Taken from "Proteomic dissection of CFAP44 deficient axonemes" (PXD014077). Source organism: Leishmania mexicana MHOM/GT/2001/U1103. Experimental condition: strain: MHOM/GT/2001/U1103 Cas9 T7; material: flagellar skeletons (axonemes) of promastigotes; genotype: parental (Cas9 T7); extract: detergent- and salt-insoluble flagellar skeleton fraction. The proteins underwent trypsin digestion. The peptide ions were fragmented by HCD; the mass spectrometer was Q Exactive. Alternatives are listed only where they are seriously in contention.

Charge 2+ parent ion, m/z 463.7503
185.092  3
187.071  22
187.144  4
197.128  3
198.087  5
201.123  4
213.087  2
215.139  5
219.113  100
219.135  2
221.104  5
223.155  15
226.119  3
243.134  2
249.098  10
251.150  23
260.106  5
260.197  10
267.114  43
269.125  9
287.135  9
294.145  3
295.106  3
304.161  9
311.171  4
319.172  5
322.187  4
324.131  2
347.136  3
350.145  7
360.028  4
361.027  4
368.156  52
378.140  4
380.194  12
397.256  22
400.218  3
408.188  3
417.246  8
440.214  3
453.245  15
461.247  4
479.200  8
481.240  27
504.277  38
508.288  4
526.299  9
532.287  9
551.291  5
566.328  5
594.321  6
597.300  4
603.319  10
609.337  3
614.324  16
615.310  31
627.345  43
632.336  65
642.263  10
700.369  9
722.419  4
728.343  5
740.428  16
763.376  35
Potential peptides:
* DALTEHIK, probability 99%
Formula: C40H67N11O14; Precursor mass error: -0.9 ppm; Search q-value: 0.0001; Observed mass: 925.486 Da
Peaks accounted for: 187.071 [b2]; 260.197 [y2]; 397.256 [y3]; 508.288 [y4-H2O]; 526.299 [y4]; 609.337 [y5-H2O]; 627.345 [y5]; 722.419 [y6-H2O]; 740.428 [y6]
Looks chimeric with: YMQSLER (2+), giving 304.161 [y2]; 417.246 [y3]; 504.277 [y4]; 632.336 [y5]; 763.376 [y6]